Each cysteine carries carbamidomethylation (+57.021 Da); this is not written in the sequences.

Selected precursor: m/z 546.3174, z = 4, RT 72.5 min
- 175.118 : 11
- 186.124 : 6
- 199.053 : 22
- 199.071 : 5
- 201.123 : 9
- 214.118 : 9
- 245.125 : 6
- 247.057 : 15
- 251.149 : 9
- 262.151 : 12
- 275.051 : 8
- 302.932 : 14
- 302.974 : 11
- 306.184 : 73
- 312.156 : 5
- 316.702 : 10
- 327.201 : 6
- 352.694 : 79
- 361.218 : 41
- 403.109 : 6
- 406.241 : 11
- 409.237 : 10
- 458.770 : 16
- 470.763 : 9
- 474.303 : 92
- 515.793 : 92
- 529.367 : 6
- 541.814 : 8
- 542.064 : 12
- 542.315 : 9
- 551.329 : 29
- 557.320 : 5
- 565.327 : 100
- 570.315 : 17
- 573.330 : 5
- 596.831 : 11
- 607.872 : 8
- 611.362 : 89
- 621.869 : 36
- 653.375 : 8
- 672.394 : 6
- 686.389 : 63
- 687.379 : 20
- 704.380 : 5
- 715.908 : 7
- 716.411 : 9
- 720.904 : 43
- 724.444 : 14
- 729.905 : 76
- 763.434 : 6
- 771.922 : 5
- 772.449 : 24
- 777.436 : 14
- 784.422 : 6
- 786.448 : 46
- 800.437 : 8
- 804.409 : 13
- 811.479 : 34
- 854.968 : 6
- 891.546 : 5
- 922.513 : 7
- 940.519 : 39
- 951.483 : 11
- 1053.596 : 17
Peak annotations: 175.118 y1; 186.124 internal VN-28; 201.123 internal SL; 214.118 internal VN; 245.125 y2-17; 251.149 internal LH; 262.151 y2; 306.184 y5^2; 327.201 internal IVN; 352.694 b5^2; 361.218 y3; 406.241 y7^2; 409.237 b6^2; 458.770 b7^2; 470.763 y8^2; 474.303 y4; 515.793 b8^2; 541.814 prec-18^4; 542.064 prec-17^4; 542.315 prec-17^4 13C; 565.327 b9^2; 570.315 b14^3; 611.362 y5; 621.869 b10^2; 686.389 b11^2; 704.380 b5; 720.904 b12-18^2; 724.444 y6; 729.905 b12^2; 777.436 b13-18^2; 786.448 b13^2; 800.437 b6-17; 811.479 y7; 922.513 y8-18; 940.519 y8; 1053.596 y9
Matches: {"RRIYDIVNVLESLHLVSR": "99%"}
Elemental formula: C97H164N30O27
Bond coverage: 13 of 17
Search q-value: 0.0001
Species: Homo sapiens
Residues the ladder does not order: R1-D5

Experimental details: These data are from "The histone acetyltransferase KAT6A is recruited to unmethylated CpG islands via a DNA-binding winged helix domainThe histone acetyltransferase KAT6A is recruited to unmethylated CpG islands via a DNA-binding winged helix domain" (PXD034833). Organism of origin: Homo sapiens. Recorded for this sample: strain: HEK293; material: cells; extract: FLAG immunoprecipitation. The sample was digested using trypsin. Instrument and fragmentation method: Q Exactive HF, HCD.